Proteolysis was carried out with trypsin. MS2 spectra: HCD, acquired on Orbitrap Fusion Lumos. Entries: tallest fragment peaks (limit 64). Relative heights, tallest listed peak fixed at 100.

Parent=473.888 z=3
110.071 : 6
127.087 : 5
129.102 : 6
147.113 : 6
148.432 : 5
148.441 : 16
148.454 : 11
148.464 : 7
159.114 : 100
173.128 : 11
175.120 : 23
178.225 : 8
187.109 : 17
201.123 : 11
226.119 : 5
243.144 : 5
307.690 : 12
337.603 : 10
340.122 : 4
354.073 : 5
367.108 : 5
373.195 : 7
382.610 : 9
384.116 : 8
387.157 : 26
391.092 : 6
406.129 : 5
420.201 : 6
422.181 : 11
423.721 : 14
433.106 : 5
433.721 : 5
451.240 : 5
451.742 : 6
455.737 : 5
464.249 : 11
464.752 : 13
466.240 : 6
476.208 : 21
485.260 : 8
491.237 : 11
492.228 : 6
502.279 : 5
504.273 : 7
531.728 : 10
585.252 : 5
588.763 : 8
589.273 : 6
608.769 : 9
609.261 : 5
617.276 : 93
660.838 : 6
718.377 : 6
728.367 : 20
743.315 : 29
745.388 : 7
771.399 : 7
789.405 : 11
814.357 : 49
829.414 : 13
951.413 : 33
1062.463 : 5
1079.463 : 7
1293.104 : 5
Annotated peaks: 110.071 [immonium H]; 159.114 [a2]; 175.120 [y1]; 187.109 [b2]; 226.119 [b3-H2O]; 420.201 [internal GPQH]; 422.181 [y3]; 476.208 [y8++]; 491.237 [internal PQHAG]; 531.728 [y9-NH3++]; 585.252 [y4]; 588.763 [y10++]; 589.273 [b6-NH3]; 608.769 [y11-NH3++]; 617.276 [y11++]; 743.315 [y6]; 814.357 [y7]; 951.413 [y8]; 1062.463 [y9-NH3]; 1079.463 [y9]
Putative peptide: SVGPQHAGTYSC(+57.02)R
Confidence: 0.99
Modifications: carbamidomethylation on C12 | Chemical formula: C58H90N20O20S | Intensity explained: 55% | Backbone bonds with an ion: 9 of 12 | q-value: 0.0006